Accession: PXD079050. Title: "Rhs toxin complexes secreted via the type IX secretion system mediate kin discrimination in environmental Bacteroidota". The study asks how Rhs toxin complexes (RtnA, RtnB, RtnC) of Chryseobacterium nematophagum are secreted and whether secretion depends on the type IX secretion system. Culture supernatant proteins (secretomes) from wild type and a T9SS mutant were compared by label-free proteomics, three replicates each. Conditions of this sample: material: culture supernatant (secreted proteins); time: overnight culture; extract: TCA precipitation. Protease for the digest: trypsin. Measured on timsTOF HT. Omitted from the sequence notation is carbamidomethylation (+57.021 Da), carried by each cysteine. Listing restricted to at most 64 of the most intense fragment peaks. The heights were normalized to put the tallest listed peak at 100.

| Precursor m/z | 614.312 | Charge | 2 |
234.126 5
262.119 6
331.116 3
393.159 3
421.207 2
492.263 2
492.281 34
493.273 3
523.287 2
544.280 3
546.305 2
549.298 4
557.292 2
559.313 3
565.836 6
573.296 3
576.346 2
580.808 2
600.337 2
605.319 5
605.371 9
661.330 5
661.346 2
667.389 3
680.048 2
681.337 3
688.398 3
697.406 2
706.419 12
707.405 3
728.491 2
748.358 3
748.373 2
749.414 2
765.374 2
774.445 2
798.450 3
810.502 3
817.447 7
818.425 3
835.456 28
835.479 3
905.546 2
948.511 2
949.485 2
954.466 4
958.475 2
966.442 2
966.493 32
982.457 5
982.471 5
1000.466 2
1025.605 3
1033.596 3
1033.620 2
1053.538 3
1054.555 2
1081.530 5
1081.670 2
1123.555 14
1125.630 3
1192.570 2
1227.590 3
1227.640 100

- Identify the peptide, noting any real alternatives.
  NFMETLPFTK (confidence 99%)

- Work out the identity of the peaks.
  234.126: a2, 262.119: b2, 393.159: b3, 492.281: y4, 557.292: y9++, 605.371: y5, 688.398: y6-H2O, 706.419: y6, 817.447: y7-H2O, 818.425: y7-NH3, 835.456: y7, 949.485: y8-NH3, 966.493: y8

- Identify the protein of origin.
  Class I SAM-dependent methyltransferase (D1632_13120, A0A3M7L938), residues 157 to 166; number of other genes with the same peptide: 1.